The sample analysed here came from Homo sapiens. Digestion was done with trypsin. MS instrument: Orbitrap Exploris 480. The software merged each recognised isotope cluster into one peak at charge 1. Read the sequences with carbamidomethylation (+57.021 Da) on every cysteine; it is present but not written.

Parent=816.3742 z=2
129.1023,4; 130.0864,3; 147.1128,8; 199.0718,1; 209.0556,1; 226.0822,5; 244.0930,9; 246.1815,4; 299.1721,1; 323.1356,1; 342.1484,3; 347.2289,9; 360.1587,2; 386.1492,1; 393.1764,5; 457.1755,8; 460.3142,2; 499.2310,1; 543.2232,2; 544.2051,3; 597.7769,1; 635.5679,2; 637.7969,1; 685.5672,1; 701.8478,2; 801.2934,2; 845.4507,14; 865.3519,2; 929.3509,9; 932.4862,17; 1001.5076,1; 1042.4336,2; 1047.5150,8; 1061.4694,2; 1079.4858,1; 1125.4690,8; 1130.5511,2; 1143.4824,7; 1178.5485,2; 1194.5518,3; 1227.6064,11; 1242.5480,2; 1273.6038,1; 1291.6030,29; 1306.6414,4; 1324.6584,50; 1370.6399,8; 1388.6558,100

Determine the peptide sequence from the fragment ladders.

Converting the precursor at m/z 816.3742 (2+) to neutral mass gives 1630.734 Da.

Stepping through the y ions from the C-terminus, beginning from water plus a proton (19.018):
y1 147.1128: +128.0950 = K
y2 246.1815: +99.0687 = V
y3 347.2289: +101.0474 = T
y4 460.3142: +113.0853 = L/I
y ion 845.4507: +385.1365 = a gap, not read here
y ion 932.4862: +87.0355 = S
y ion 1047.5150: +115.0288 = tentatively D
y ion 1194.5518: +147.0368 = M(+15.99)
y ion 1291.6030: +97.0512 = P
y ion 1388.6558: +97.0528 = P
Remaining mass between the last y ion and MH+: 243.09 = a mass that would fit D + Q, or E + N, or G + W

These singly charged ions give only part of the sequence: [243.09]PPM(+15.99)[115.0288]S[385.1365]LTVK. I and L are not distinguished.

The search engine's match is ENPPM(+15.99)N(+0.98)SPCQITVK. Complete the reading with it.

EN weighs 243.086, for the gap of 243.09.
N(+0.98) weighs 115.027, for the gap of 115.0288.
PC(+57.02)Q weighs 385.142, for the gap of 385.1365.
Calculated mass 1630.733 Da; observed 1630.734 Da.

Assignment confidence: very high, 98%
Fragment annotation: 129.1023 is y1-H2O; 130.0864 is y1-NH3; 147.1128 is y1; 226.0822 is b2-H2O; 244.0930 is b2; 246.1815 is y2; 323.1356 is b3-H2O; 342.1484 is int. PPM(+15.99); 347.2289 is y3; 386.1492 is int. PCQ; 457.1755 is int. PPM(+15.99)N(+0.98); 460.3142 is y4; 499.2310 is int. PCQI; 544.2051 is int. PPM(+15.99)N(+0.98)S; 597.7769 is y10++; 637.7969 is y11-NH3++; 845.4507 is y7; 932.4862 is y8; 1047.5150 is y9; 1130.5511 is y10-CH4SO; 1194.5518 is y10; 1227.6064 is y11-CH4SO; 1273.6038 is y11-H2O; 1291.6030 is y11; 1324.6584 is y12-CH4SO; 1370.6399 is y12-H2O; 1388.6558 is y12